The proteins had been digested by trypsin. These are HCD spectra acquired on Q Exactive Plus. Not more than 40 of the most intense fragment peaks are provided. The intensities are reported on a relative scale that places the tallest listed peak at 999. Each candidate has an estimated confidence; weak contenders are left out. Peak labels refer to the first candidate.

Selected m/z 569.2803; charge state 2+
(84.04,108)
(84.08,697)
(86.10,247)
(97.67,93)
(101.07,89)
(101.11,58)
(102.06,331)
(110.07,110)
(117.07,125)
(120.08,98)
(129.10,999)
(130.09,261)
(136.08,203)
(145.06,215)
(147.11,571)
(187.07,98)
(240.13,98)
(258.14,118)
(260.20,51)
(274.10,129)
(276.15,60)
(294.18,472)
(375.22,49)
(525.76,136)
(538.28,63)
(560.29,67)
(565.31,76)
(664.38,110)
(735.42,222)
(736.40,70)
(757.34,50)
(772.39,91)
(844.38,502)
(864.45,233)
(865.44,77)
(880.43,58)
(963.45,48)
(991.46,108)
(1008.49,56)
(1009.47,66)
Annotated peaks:
147.11,y1
294.18,y2
565.31,y4
664.38,y5
735.42,y6
864.45,y7
525.76,y9^2+
145.06,b2
274.10,b3
844.38,b8
129.10,y1-18
130.09,y1-17
117.07,a2
187.07,int GE
84.04,imm. E-18
84.08,imm. K-17
101.11,imm. K
102.06,imm. E
120.08,imm. F
Shortlist: {"SGEEAVRDFK": "almost certain"}
Mods: none | Elemental formula: C48H76N14O18 | Share of listed intensity explained: 74% | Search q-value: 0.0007 | Measured neutral mass: 1136.546 Da